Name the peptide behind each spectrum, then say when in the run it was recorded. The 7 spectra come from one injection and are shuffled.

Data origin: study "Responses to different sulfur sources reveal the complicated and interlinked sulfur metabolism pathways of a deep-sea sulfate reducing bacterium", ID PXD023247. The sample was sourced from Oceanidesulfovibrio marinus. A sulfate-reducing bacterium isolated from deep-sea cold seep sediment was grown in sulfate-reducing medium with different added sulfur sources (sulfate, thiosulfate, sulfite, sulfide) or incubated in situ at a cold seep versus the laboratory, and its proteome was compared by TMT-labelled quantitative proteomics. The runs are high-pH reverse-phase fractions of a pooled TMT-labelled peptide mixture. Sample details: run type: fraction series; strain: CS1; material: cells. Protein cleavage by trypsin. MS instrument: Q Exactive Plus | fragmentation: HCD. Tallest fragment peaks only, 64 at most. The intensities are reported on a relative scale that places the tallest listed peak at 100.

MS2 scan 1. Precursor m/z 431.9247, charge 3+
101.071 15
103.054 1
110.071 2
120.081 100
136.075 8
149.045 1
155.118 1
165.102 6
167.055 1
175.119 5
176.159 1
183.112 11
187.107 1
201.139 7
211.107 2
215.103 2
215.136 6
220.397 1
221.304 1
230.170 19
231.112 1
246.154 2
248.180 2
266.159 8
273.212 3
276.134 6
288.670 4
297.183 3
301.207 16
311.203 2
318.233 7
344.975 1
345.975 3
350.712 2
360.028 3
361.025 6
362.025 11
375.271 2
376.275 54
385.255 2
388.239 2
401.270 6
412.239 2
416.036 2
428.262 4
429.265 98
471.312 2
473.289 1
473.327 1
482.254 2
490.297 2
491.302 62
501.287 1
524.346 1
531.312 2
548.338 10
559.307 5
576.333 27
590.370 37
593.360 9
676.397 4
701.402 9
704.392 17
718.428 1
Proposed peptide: [+229.1629]-AQFQVDK[+229.1629] (very high, 99%)
Fragment ions: {"Imm-Q": 101.07, "Imm-F": 120.08, "internal VD-CO": 187.11, "internal VD": 215.10, "intact tag": 230.17, "y2 2+": 246.15, "a1": 273.21, "internal QF": 276.13, "b1": 301.21, "y4-H2O 2+": 350.71, "y1": 376.28, "a2": 401.27, "b2-NH3": 412.24, "b2": 429.27, "y2-H2O": 473.29, "y2": 491.30, "a3": 548.34, "b3-NH3": 559.31, "b3": 576.33, "y3": 590.37, "a4": 676.40, "y4-NH3": 701.40, "b4": 704.39, "y4": 718.43}
Recorded at 26.2 min

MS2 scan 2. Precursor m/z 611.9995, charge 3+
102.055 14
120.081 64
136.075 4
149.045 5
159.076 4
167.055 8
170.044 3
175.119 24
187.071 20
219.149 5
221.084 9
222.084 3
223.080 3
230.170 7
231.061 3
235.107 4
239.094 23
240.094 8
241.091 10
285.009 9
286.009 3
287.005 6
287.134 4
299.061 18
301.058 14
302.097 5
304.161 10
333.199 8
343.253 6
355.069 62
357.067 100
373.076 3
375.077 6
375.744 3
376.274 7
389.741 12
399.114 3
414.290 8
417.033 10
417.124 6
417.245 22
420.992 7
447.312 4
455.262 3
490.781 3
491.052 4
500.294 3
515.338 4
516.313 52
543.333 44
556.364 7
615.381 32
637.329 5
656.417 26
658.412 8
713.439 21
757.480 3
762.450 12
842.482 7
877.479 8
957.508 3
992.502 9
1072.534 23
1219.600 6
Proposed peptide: [+229.1629]-LAELGEDDFVVLER (very high, 99%)
Fragment ions: {"Imm-E": 102.06, "Imm-F": 120.08, "internal GE-CO": 159.08, "y1": 175.12, "internal GE": 187.07, "intact tag": 230.17, "internal DD": 231.06, "y2-NH3": 287.13, "internal GED": 302.10, "y2": 304.16, "b1": 343.25, "b2": 414.29, "internal GEDD": 417.12, "y3": 417.25, "a3": 515.34, "y4": 516.31, "b3": 543.33, "y5": 615.38, "y11-H2O 2+": 637.33, "b4": 656.42, "b5": 713.44, "y6": 762.45, "b6": 842.48, "y7": 877.48, "b7": 957.51, "y8": 992.50, "b8": 1072.53, "b9": 1219.60}
Recorded at 51.0 min

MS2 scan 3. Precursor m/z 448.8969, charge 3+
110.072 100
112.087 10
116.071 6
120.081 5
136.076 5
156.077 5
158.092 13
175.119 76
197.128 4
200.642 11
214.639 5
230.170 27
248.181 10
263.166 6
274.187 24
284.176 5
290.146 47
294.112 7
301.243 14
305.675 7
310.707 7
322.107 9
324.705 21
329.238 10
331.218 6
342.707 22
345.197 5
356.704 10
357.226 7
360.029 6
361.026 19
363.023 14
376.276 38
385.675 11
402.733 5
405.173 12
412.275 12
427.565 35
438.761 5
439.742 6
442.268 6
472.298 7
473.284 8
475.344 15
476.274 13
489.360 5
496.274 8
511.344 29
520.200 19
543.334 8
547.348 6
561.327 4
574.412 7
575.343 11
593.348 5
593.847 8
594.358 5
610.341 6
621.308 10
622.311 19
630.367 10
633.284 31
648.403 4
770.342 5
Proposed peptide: [+229.1629]-VM[+15.9949]VHLDDDR (very high, 99%)
Fragment ions: {"Imm-H": 110.07, "Imm-R-NH3": 112.09, "y1-NH3": 158.09, "y1": 175.12, "intact tag": 230.17, "y2": 290.15, "a1": 301.24, "b1": 329.24, "b4 2+": 356.70, "y6 2+": 385.68, "y3": 405.17, "b2-CH4SO": 412.28, "precursor-CH4SO 3+": 427.57, "b2": 476.27, "b3-CH4SO": 511.34, "y4": 520.20, "a3": 547.35, "b3": 575.34, "y5": 633.28, "b4-CH4SO": 648.40, "y6": 770.34}
Recorded at 20.6 min

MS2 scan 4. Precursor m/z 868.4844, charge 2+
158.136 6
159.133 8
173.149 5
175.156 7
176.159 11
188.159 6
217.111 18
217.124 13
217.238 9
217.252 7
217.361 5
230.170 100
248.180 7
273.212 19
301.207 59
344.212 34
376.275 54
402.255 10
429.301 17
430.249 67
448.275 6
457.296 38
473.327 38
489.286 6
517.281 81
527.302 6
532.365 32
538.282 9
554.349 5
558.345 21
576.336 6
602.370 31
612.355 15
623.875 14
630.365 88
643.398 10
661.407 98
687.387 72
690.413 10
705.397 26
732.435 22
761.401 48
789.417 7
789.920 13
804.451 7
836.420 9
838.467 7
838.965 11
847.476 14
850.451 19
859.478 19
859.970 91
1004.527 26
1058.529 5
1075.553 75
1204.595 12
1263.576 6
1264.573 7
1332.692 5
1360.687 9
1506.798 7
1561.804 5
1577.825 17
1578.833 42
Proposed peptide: [+229.1629]-AFQRPMDEGVK[+229.1629] (very high, 99%)
Fragment ions: {"intact tag": 230.17, "a1": 273.21, "b1": 301.21, "y1": 376.28, "b2": 448.28, "y3": 532.37, "b7 2+": 538.28, "b3": 576.34, "y4-H2O": 643.40, "y4": 661.41, "b4": 732.44, "precursor-H2O 2+": 859.48, "precursor-NH3 2+": 859.97, "y7": 1004.53, "b7-NH3": 1058.53, "b7": 1075.55, "b8": 1204.60, "a10": 1332.69, "b10": 1360.69}
Recorded at 23.8 min

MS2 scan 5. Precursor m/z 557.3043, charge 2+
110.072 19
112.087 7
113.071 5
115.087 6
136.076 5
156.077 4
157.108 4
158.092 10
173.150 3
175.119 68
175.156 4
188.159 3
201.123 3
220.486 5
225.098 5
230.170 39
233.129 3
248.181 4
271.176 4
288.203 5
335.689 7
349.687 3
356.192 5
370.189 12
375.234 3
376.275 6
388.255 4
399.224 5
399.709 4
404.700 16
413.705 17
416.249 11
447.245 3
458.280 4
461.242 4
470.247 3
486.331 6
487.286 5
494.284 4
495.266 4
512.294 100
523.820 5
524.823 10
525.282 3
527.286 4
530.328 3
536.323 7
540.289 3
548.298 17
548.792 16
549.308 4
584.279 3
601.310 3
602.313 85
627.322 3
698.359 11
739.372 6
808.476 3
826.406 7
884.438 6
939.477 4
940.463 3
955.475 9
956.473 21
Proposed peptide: [+229.1629]-WADHSLR (very high, 99%)
Fragment ions: {"Imm-H": 110.07, "Imm-R-NH3": 112.09, "y1-H2O": 157.11, "y1-NH3": 158.09, "y1": 175.12, "internal SL": 201.12, "internal HS": 225.10, "intact tag": 230.17, "y2-NH3": 271.18, "y2": 288.20, "b4 2+": 370.19, "y3": 375.23, "a1": 388.26, "b5-H2O 2+": 404.70, "b5 2+": 413.71, "b1": 416.25, "b6-H2O 2+": 461.24, "b6 2+": 470.25, "b2": 487.29, "y4-H2O": 494.28, "y4-NH3": 495.27, "y4": 512.29, "precursor-H2O 2+": 548.30, "precursor-NH3 2+": 548.79, "b3": 602.31, "y5": 627.32, "y6": 698.36, "b4": 739.37, "b5": 826.41}
Recorded at 17.3 min

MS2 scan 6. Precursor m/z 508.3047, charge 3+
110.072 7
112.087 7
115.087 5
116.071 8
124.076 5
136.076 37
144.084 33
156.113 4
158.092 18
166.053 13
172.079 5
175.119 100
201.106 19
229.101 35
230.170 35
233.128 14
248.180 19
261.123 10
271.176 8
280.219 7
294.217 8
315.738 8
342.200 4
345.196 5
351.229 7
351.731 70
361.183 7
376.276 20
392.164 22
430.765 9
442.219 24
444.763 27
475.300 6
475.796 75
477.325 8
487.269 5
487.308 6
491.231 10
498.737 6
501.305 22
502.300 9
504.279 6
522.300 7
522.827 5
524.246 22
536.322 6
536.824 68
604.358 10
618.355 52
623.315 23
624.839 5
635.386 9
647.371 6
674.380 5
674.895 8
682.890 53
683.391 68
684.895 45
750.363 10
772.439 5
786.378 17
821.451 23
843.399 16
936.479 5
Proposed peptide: [+229.1629]-K[+229.1629]DGEIAYIR (very high, 99%)
Fragment ions: {"Imm-R-NH3": 112.09, "Imm-Y": 136.08, "y1-NH3": 158.09, "y1": 175.12, "intact tag": 230.17, "y2-NH3": 271.18, "b1 2+": 294.22, "b2 2+": 351.73, "b4 2+": 444.76, "b5 2+": 501.31, "precursor-H2O 3+": 502.30, "y4": 522.30, "b6 2+": 536.82, "b7 2+": 618.36, "y5": 635.39, "b8 2+": 674.90, "y7": 821.45, "y8": 936.48}
Recorded at 24.2 min

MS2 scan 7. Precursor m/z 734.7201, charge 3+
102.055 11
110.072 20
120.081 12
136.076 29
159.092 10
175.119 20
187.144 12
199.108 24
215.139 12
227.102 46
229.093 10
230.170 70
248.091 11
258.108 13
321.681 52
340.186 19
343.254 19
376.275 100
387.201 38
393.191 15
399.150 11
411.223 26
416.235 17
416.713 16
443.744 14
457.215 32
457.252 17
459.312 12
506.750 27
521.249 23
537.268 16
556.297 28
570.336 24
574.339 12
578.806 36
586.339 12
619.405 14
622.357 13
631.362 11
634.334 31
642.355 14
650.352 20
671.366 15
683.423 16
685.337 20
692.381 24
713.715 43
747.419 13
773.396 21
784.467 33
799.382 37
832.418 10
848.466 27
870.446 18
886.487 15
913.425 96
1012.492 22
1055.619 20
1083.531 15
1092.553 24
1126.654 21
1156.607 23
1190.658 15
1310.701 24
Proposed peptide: [+229.1629]-YYENNVAGTLTLLQAM[+15.9949]R (very high, 99%)
Fragment ions: {"Imm-E": 102.06, "Imm-Y": 136.08, "y1": 175.12, "intact tag": 230.17, "y3": 393.19, "y4-CH4SO": 457.25, "y4": 521.25, "b2": 556.30, "y5-CH4SO": 570.34, "y5": 634.33, "y6-CH4SO": 683.42, "b3": 685.34, "y6": 747.42, "y7-CH4SO": 784.47, "b4": 799.38, "y7": 848.47, "b5": 913.43, "b6": 1012.49, "y10-CH4SO": 1055.62, "b7": 1083.53, "y11-CH4SO": 1126.65, "y11": 1190.66}
Recorded at 47.0 min